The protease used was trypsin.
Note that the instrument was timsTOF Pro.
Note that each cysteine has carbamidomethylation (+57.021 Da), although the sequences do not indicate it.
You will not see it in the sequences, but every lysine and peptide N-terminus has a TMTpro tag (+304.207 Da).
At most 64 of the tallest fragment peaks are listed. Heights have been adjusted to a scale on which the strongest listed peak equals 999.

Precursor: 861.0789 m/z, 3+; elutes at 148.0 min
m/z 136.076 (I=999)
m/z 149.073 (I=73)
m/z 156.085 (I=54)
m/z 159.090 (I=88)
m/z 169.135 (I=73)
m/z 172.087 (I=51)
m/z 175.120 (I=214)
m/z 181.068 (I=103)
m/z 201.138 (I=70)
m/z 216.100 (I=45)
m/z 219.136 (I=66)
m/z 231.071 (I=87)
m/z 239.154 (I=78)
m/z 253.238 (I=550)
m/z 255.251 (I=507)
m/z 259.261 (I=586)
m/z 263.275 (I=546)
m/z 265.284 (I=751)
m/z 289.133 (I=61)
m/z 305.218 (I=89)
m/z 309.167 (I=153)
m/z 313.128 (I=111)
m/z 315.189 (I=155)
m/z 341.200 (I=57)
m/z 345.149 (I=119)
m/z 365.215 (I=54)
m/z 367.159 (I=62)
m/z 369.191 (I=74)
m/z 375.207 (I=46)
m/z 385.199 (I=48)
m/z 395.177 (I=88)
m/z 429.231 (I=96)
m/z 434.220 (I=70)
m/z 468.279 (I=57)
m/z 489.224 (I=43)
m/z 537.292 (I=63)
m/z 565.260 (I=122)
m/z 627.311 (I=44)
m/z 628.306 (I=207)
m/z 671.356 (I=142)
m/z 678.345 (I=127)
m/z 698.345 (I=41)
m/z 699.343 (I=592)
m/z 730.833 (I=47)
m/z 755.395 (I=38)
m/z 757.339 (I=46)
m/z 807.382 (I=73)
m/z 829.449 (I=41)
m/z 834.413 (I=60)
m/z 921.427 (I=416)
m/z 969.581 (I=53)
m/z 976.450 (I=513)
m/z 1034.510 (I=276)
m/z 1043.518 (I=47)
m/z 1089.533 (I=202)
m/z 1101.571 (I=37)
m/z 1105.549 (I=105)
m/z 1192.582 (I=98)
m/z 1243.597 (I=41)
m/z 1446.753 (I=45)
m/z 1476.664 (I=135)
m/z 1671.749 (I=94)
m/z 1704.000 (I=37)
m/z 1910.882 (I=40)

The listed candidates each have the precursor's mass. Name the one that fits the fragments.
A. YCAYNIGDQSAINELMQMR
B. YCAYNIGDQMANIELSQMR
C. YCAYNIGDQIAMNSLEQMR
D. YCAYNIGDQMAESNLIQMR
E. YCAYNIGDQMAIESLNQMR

A, YCAYNIGDQSAINELMQMR.

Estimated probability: 0.99
Fragment annotation: 136.076 (immonium Y) | 175.120 (y_1) | 289.133 (y_2-NH3) | 434.220 (y_3) | 468.279 (b_1) | 565.260 (y_4) | 628.306 (b_2) | 671.356 (a_3) | 678.345 (y_5) | 699.343 (b_3) | 807.382 (y_6) | 921.427 (y_7) | 976.450 (b_5) | 1034.510 (y_8) | 1089.533 (b_6) | 1105.549 (y_9) | 1192.582 (y_10) | 1476.664 (b_10)